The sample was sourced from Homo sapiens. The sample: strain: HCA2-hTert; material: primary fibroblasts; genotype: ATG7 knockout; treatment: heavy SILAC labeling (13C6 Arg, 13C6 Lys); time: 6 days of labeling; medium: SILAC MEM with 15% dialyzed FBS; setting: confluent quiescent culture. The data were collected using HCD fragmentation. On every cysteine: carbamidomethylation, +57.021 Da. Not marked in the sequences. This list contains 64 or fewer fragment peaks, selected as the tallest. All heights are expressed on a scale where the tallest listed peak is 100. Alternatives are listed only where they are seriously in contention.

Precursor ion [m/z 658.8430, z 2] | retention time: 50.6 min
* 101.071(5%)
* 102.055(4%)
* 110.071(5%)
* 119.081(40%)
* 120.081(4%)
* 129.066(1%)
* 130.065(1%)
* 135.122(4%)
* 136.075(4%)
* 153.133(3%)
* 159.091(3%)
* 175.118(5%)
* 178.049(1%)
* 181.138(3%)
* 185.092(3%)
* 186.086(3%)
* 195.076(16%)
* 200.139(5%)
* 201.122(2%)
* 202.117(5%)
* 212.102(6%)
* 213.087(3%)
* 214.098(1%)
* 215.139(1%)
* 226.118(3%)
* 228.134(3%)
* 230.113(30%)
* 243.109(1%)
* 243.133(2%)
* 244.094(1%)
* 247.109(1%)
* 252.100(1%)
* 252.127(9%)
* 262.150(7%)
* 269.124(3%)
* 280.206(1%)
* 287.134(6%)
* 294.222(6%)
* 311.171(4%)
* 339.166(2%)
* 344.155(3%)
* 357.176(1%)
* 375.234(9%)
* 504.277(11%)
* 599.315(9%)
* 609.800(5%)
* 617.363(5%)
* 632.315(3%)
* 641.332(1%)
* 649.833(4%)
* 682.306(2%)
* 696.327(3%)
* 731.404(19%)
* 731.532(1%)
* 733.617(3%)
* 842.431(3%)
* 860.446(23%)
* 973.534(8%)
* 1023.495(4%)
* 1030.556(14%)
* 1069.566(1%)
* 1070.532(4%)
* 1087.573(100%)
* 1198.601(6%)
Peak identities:
101.071: imm(Q)
102.055: imm(E)
175.118: y1
186.086: int(QG)
200.139: int(NL-CO)
201.122: int(LS)
202.117: a2
212.102: b2-H2O
213.087: b2-NH3
215.139: int(LE-CO)
228.134: int(NL)
230.113: b2
243.109: int(QGG)
243.133: int(LE)
244.094: int(EN)
262.150: y2
269.124: b3-H2O
287.134: b3
339.166: int(LEN-H2O)
344.155: b4
357.176: int(LEN)
375.234: y3
504.277: y4
599.315: y11-H2O²⁺
617.363: y5
649.833: precursor-H2O²⁺
731.404: y6
842.431: y7-H2O
860.446: y7
973.534: y8
1030.556: y9
1069.566: y10-H2O
1087.573: y10
1198.601: y11-NH3
Putative peptide: TQGGLENLELSR
Estimated confidence: very strong, 99%
Other possibilities: -
Modifications: none | Cleavages seen: 10 of 11 | From protein: ER membrane protein complex subunit 2 (EMC2, Q15006) | Location: 201-212 | Stretches of unproven order: T1-Q2